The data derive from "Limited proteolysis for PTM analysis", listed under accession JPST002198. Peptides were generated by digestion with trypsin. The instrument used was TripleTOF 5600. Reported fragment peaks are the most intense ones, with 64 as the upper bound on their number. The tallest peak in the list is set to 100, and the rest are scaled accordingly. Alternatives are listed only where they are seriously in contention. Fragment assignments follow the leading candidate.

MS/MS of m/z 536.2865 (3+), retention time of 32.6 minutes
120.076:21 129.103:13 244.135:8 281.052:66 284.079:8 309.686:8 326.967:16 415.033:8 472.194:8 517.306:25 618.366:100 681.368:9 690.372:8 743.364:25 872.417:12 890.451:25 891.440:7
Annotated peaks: 517.306 y4, 618.366 y5 +T, 309.686 y5^2, 743.364 b7, 872.417 b8-H2O
Call: EALKDADFVTTQLR (prob. 60%)